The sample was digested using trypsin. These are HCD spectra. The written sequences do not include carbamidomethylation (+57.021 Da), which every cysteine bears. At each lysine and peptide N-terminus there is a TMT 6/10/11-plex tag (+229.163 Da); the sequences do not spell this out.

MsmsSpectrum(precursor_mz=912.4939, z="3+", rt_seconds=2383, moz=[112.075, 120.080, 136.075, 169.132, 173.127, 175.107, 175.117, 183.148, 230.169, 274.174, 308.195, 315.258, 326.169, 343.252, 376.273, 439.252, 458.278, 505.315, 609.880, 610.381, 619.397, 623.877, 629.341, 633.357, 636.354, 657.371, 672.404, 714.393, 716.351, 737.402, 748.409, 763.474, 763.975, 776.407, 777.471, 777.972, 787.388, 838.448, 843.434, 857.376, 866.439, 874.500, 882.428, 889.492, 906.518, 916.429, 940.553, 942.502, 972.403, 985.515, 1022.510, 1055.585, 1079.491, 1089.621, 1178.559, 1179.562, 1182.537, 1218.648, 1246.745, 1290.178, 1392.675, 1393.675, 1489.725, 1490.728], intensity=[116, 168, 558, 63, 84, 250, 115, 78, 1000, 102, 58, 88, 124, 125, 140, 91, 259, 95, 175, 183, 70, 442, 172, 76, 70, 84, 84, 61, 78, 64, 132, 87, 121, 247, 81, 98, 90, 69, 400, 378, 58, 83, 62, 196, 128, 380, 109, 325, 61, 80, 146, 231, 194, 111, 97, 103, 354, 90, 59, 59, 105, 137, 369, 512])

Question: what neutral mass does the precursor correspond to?
Result 2734.460 Da; calc: (m/z − 1.00728) × 3.

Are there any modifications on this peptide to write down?
No modifications to list.

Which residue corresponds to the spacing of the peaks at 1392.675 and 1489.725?
The peaks are 97.050 apart, matching proline (P) with residue mass 97.053.

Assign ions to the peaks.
{"y1": 175.12, "y6": 857.38, "y7": 972.40, "y9": 1182.54, "y11": 1392.68, "y12": 1489.73, "b1": 343.25, "b2": 458.28, "b4": 629.34, "b5": 776.41, "b6": 889.49, "b7": 1246.75, "b7^2+": 623.88, "b8^2+": 672.40, "b10^2+": 777.47, "a1": 315.26, "a5": 748.41, "int. PPI": 308.20, "int. PLD": 326.17, "int. IPLD": 439.25, "int. PPIPLD": 633.36, "imm F": 120.08, "intact tag": 230.17, "b10^2+ isotope": 777.97, "y11 isotope": 1393.68, "y12 isotope": 1490.73}

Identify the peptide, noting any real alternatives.
LDGNFLKPPIPLDLMMCFR - very high, 99%

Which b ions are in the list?
b1, b2, b4, b5, b6, b7, b8 and b10.

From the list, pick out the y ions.
y1, y6, y7, y9, y11 and y12.